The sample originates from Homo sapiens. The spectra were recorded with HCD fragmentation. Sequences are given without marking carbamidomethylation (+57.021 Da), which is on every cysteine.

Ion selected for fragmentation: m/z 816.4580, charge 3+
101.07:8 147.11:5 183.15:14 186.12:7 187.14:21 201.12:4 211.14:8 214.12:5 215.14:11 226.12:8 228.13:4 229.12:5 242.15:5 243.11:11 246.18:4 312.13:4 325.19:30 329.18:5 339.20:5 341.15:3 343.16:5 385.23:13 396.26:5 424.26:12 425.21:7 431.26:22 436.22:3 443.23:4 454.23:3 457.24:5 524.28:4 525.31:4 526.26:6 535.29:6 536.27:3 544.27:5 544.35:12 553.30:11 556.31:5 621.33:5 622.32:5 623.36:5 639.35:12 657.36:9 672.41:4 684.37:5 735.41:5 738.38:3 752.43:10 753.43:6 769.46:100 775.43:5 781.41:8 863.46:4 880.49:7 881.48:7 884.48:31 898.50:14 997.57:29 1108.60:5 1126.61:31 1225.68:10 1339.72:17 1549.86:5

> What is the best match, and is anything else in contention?
TINQSLLQPLNVEIDPQIGQVK (confidence 99%)

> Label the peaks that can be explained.
101.07 -> imm. Q; 147.11 -> y1; 183.15 -> internal PL-CO; 186.12 -> internal NV-CO; 187.14 -> a2; 201.12 -> internal SL; 211.14 -> internal PL; 214.12 -> internal NV; 215.14 -> b2; 226.12 -> internal QP; 228.13 -> internal IN; 229.12 -> internal VE; 242.15 -> internal LQ; 243.11 -> internal NQ; 246.18 -> y2; 325.19 -> internal PLN; 329.18 -> b3; 339.20 -> internal LQP; 341.15 -> internal DPQ; 343.16 -> internal NVE; 385.23 -> y7^2+; 424.26 -> internal PLNV; 431.26 -> y4; 443.23 -> internal INQS; 454.23 -> internal IDPQ; 457.24 -> b4; 524.28 -> internal PQIGQ; 526.26 -> b5-H2O; 544.27 -> b5; 544.35 -> y5; 553.30 -> internal PLNVE; 623.36 -> internal PQIGQV; 639.35 -> b6-H2O; 657.36 -> b6; 672.41 -> y6; 752.43 -> b7-H2O; 769.46 -> y7; 775.43 -> y14^2+; 880.49 -> b8-H2O; 884.48 -> y8; 898.50 -> b8; 997.57 -> y9; 1108.60 -> y10-H2O; 1126.61 -> y10; 1225.68 -> y11; 1339.72 -> y12; 1549.86 -> y14